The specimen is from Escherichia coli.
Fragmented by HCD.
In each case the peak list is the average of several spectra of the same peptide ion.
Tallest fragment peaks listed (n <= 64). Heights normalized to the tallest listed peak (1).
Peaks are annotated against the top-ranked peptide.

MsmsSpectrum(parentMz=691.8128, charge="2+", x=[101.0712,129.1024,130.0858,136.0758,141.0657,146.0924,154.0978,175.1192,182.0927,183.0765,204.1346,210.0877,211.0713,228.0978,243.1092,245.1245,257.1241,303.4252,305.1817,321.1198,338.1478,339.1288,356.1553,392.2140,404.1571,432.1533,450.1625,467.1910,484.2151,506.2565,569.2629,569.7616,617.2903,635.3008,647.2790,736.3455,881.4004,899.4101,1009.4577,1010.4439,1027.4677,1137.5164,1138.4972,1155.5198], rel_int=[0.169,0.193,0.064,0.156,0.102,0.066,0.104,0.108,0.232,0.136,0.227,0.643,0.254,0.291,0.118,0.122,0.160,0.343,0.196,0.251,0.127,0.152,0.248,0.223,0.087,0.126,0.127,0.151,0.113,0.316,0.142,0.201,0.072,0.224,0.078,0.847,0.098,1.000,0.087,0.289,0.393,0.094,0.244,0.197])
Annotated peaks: y2 +GK (204.1346) | y3 +T (305.1817) | y4 +S (392.2140) | y5 +N (506.2565) | y6 +E (635.3008) | y7 +T (736.3455) | y8 +Y (899.4101) | y9 +Q (1027.4677) | y10 +Q (1155.5198) | b2 +(+42.01)-AN (228.0978) | b3 +Q (356.1553) | b4 +Q (484.2151) | b5 +Y (647.2790) | y1-H2O (129.1024) | y1-NH3 (130.0858) | y6-H2O (617.2903) | y8-H2O (881.4004) | y9-H2O (1009.4577) | y9-NH3 (1010.4439) | y10-H2O (1137.5164) | y10-NH3 (1138.4972) | y10-H2O++ (569.2629) | b2-H2O (210.0877) | b2-NH3 (211.0713) | b3-H2O (338.1478) | b3-NH3 (339.1288) | b4-NH3 (467.1910) | int NQ (243.1092) | int QQ (257.1241) | Imm-Q (101.0712) | Imm-Y (136.0758) | y10-H2O++ M+1 (569.7616)
Suggested sequence: (+42.01)-ANQQYTENSTGK (confidence 0.99)
Theoretical neutral mass: 1381.6110 Da
Share of listed intensity explained: 81%
Cleavages seen: 9 of 11
Taxon: Escherichia coli
Order not fixed by the main ion series: A1-N2, G11-K12